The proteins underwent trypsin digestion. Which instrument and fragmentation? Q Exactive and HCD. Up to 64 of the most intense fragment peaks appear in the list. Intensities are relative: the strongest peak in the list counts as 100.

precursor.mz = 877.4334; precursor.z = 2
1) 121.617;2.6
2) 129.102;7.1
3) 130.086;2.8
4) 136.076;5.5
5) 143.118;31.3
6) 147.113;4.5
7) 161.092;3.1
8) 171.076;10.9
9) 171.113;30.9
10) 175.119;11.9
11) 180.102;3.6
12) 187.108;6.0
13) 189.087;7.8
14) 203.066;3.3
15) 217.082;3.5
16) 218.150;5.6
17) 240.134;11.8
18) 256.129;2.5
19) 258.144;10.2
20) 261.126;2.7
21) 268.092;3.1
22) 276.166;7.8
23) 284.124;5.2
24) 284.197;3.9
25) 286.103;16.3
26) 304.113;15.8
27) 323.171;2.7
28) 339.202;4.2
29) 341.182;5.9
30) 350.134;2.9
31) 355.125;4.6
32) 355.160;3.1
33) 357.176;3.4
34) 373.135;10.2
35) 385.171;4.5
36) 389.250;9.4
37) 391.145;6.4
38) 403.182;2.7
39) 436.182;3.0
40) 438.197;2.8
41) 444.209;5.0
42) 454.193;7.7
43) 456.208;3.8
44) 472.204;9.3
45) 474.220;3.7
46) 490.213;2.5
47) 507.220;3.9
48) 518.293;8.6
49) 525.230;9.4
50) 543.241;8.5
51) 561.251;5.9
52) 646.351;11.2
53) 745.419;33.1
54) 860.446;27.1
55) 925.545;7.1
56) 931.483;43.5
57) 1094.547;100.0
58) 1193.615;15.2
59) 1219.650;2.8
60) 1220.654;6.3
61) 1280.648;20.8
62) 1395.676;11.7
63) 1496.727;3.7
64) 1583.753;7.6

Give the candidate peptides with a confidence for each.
{"AVSTDSVYADVQELTR": "99%"}

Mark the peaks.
{"175.12": "y1+", "276.17": "y2+", "389.25": "y3+", "518.29": "y4+", "646.35": "y5+", "745.42": "y6+", "860.45": "y7+", "931.48": "y8+", "1094.55": "y9+", "1193.62": "y10+", "1280.65": "y11+", "1395.68": "y12+", "1496.73": "y13+", "1583.75": "y14+", "171.11": "b2+", "258.14": "b3+", "474.22": "b5+", "561.25": "b6+", "240.13": "b3-H2O+", "341.18": "b4-H2O+", "456.21": "b5-H2O+", "543.24": "b6-H2O+", "143.12": "a2+", "161.09": "internal-ST-CO", "171.08": "internal-ST-H2O", "187.11": "internal-VS", "189.09": "internal-ST", "203.07": "internal-DS", "217.08": "internal-TD", "286.10": "internal-STD-H2O", "304.11": "internal-STD", "350.13": "internal-YAD", "357.18": "internal-VQE", "391.15": "internal-STDS", "403.18": "internal-VSTD", "472.20": "internal-DVQE", "136.08": "Imm-Y"}

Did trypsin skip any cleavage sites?
Count: 0.

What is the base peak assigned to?
m/z 1094.547 is identified as y9+, representing the last 9 residues (YADVQELTR), charge 1+.